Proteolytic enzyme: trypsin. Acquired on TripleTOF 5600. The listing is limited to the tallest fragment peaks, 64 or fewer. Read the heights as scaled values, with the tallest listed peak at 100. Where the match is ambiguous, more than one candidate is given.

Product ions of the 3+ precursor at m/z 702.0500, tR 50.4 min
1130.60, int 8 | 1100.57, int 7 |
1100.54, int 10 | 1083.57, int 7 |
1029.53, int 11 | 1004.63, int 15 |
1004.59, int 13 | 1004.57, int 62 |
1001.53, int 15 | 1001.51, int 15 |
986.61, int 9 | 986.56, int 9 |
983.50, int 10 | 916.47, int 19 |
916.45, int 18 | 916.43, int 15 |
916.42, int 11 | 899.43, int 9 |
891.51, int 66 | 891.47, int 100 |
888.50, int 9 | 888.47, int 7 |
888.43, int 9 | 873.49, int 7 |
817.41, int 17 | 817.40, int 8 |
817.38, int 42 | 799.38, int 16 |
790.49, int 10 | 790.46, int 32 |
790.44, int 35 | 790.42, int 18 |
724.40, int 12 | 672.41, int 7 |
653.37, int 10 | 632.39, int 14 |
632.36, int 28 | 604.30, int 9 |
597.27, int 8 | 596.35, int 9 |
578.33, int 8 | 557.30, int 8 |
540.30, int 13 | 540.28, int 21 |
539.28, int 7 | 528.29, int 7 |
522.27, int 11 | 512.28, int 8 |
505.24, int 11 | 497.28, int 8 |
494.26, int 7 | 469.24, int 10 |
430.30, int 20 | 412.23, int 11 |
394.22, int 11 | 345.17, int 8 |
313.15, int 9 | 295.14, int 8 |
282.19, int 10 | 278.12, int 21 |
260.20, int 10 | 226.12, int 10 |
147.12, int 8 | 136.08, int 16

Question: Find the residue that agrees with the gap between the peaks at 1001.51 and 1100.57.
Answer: The match is valine (V): gap 99.06, residue mass 99.07.

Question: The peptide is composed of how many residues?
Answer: It has 22 residues.

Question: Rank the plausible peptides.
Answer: IAPAGSVGAYNVLTSASDGLLK (99%)

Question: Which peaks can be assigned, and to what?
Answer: y1 +K (147.12), y2 +L (260.20), y4 +GL (430.30), y6 +SD (632.36), y8 +SA (790.44), y9 +T (891.47), y10 +L (1004.57), b3 +IAP (282.19), b6 +AGS (497.28), b7 +V (596.35), b8 +G (653.37), b9 +A (724.40), b11 +YN (1001.51), b12 +V (1100.57), y5-NH3 (528.29), y9-H2O (873.49), y10-H2O (986.56), y10-NH3++ (494.26), b7-H2O (578.33), b11-H2O (983.50), b12-NH3 (1083.57), int. PAG (226.12), int. PAGS (313.15), int. PAGSV (412.23), int. PAGSVG (469.24)

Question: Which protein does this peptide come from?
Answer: Methyltransferase (LOC100286381, A0A804P6Y4, Zea mays), residues 325 to 346 (other genes whose proteins hold it: 7).

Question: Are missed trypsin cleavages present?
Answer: No.